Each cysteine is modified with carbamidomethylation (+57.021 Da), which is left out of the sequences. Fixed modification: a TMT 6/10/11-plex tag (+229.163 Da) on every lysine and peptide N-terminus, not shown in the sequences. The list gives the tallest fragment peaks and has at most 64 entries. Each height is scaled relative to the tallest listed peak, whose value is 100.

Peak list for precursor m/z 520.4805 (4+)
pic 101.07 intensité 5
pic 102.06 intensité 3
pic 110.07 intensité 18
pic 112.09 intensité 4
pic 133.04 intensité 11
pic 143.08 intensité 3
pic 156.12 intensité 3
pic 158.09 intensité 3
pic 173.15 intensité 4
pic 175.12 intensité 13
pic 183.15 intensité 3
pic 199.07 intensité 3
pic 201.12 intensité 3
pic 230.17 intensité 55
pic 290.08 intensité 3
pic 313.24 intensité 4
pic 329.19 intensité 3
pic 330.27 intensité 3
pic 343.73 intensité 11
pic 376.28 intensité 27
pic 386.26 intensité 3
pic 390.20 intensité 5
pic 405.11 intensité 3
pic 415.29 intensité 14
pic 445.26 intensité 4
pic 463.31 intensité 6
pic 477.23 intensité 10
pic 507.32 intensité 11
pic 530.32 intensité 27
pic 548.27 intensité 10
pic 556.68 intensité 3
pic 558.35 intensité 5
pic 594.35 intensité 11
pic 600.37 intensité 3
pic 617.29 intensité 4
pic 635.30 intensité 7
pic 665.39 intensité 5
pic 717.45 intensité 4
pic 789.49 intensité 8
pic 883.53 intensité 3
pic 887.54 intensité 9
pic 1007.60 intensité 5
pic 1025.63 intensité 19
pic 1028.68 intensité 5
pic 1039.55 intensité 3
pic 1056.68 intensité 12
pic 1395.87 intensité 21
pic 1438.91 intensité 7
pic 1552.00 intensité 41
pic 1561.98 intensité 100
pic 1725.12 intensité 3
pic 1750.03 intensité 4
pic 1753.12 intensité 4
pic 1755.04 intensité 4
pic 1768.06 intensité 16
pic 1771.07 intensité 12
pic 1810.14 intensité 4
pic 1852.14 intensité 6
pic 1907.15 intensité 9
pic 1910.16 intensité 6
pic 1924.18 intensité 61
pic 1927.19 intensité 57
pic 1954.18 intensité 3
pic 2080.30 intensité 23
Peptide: CSASCCEDSQASMK (90%)
PTMs: only the fixed ones; Mass error: -0.7 ppm; Share of listed intensity explained: 22%; Bond coverage: 8 of 13; Protein match: Protein FAM136A (FAM136A, Q96C01); Measured neutral mass: 2077.893 Da; Order taken from the database: C5-Q10
Assignments: 376.28 y(1), 507.32 y(2), 594.35 y(3), 665.39 y(4), 390.20 b(1), 477.23 b(2), 548.27 b(3), 635.30 b(4), 617.29 b(4)-18, 101.07 Imm-Q, 102.06 Imm-E, 133.04 Imm-C(cam), 230.17 cleaved tag

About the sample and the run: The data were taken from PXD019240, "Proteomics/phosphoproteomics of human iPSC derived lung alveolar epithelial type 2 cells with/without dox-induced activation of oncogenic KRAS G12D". Organism of origin: Homo sapiens. The sample: strain: iPSC line with NKX2-1 GFP and SFTPC tdTomato reporters; material: iPSC-derived alveolar epithelial type 2 cells; genotype: doxycycline-inducible KRAS G12D in AAVS1; extract: whole proteome; tmt mix: doxycycline vs vehicle. For digestion, trypsin was used. The mass spectrometer used for acquisition was Q Exactive HF-X. Charge deconvolution was applied to those fragments whose charge was readable.